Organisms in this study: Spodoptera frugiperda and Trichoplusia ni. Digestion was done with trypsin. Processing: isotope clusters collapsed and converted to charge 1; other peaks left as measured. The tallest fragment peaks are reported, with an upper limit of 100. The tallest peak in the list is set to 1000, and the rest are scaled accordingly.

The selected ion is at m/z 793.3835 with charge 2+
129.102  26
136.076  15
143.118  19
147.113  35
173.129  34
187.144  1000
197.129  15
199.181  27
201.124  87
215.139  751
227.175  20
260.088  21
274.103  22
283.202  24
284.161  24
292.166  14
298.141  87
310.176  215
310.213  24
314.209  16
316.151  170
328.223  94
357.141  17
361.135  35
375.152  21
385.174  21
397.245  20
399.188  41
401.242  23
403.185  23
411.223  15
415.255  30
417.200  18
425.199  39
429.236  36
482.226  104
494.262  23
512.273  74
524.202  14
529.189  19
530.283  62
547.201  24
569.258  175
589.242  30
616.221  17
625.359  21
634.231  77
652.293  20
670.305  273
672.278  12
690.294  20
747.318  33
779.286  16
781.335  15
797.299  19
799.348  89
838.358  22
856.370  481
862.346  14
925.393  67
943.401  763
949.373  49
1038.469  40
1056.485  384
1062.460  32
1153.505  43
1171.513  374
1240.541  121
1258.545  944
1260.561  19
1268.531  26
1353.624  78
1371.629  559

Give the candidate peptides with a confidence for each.
TLLSDLSGETSGDYK
P(correct): 0.99

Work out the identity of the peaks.
129.102 y1-H2O+
136.076 imm Y
147.113 y1+
173.129 int(LS-CO)
187.144 a2+
197.129 b2-H2O+
199.181 int(LL-CO)
201.124 int(LS)
215.139 b2+
227.175 int(LL)
260.088 int(SGD)
274.103 int(SGE)
292.166 y2-H2O+
298.141 int(LSD-H2O)
310.176 y2+
310.213 b3-H2O+
314.209 int(LLS)
316.151 int(LSD)
328.223 b3+
361.135 int(TSGD)
375.152 int(SGET)
397.245 b4-H2O+
403.185 int(SDLS)
415.255 b4+
425.199 y3+
429.236 int(LLSD)
482.226 y4+
512.273 b5-H2O+
530.283 b5+
569.258 y5+
625.359 b6-H2O+
652.293 y6-H2O+
670.305 y6+
781.335 y7-H2O+
799.348 y7+
838.358 y8-H2O+
856.370 y8+
925.393 y9-H2O+
943.401 y9+
1038.469 y10-H2O+
1056.485 y10+
1153.505 y11-H2O+
1171.513 y11+
1240.541 y12-H2O+
1258.545 y12+
1353.624 y13-H2O+
1371.629 y13+

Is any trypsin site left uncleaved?
Missed sites: 0.

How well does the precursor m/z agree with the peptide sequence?
The mass error is +0.3 ppm, as the calculated m/z is 793.3832.

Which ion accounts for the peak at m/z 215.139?
At m/z 215.139 the ion is b2+, which denotes the first 2 residues (TL), charge 1+.

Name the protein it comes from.
Annexin (LOC113501989, A0A7E5WFF1, Trichoplusia ni), residues 299 to 313.